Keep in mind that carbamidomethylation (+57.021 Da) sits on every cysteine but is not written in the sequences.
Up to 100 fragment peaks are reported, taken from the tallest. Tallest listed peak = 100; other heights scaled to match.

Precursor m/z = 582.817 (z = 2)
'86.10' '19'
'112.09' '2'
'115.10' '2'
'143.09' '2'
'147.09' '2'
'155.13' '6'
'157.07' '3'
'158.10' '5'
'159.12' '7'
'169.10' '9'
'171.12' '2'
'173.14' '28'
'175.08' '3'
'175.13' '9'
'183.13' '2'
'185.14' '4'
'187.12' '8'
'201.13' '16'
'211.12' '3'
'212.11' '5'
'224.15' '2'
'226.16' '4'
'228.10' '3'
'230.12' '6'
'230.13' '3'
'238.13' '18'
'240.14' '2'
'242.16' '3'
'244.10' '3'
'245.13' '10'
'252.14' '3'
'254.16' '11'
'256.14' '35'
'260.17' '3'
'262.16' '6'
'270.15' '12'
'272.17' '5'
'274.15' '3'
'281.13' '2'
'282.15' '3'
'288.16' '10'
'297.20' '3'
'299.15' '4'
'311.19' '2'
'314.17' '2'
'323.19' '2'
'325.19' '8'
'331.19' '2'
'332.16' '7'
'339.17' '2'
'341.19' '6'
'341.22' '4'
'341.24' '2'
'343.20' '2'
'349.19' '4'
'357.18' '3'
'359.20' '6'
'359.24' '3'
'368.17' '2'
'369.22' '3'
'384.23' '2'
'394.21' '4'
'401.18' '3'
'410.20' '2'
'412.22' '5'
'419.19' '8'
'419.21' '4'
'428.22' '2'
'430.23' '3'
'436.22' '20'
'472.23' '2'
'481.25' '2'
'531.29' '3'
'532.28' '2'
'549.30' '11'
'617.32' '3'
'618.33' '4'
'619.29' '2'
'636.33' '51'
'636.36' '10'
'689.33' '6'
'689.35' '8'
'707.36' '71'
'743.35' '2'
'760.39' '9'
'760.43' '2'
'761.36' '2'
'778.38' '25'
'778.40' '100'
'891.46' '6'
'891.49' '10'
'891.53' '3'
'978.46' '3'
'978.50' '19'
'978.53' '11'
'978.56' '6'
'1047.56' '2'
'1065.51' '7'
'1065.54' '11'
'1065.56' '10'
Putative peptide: VSSIAASISSSR (0.99)
Chemical formula: C47H85N15O19
Calculated monoisotopic mass: 1163.6146 Da
Matched intensity: 40%
Bond coverage: 8 of 11
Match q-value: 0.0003
Residues whose order the peaks leave open: S9-R12
Peaks accounted for: 778.40: y8, 707.36: y7, 636.33: y6, 436.22: y4, 549.30: y5, 978.53: y10, 891.49: y9, 1065.56: y11, 760.39: y8-H2O, 689.35: y7-H2O, 419.19: y4-NH3, 618.33: y6-H2O, 531.29: y5-H2O, 1047.56: y11-H2O, 532.28: y5-NH3, 481.25: y10-NH3++

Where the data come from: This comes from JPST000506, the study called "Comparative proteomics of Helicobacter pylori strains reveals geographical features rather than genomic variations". Digestion: trypsin.